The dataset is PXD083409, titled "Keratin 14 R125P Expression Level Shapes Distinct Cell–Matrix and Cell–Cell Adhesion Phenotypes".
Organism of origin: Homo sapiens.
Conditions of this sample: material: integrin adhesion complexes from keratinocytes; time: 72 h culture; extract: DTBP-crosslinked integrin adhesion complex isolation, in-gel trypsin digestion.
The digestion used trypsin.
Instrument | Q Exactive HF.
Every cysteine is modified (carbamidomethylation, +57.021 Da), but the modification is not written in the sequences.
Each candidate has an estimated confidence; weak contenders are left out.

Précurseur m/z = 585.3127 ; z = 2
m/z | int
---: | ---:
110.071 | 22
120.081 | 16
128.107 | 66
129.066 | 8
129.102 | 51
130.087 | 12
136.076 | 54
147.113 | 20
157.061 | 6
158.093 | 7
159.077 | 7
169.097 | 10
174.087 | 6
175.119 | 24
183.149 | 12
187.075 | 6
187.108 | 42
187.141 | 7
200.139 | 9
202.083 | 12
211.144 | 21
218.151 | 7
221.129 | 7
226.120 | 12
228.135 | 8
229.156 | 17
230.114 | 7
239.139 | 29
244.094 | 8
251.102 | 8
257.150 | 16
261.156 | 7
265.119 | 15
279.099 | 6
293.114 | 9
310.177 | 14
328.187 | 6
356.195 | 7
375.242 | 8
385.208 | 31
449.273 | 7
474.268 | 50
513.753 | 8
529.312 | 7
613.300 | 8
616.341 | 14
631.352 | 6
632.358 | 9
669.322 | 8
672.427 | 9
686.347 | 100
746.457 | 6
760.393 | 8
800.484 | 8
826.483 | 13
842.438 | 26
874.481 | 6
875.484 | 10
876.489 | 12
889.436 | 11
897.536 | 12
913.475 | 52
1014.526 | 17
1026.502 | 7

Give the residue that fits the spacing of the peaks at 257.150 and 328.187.
The observed gap, 71.037, agrees with the residue mass of alanine (A), 71.037.

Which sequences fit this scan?
1. (+42.01)-LTAGVPDTPTR [good]

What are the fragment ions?
175.119,y1
474.268,y4
686.347,y6
842.438,y8
913.475,y9
1014.526,y10
257.150,b2
328.187,b3
385.208,b4
158.093,y1-NH3
356.195,y3-NH3
669.322,y6-NH3
239.139,b2-H2O
310.177,b3-H2O
128.107,a1
229.156,a2
129.066,int(AG)
228.135,int(AGV)
230.114,int(TAG)

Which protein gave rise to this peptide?
Integrin beta-4 (ITGB4, P16144), residues 1523 to 1533.

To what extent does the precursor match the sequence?
That is an error of +1.7 ppm, since the calculated m/z is 585.3117.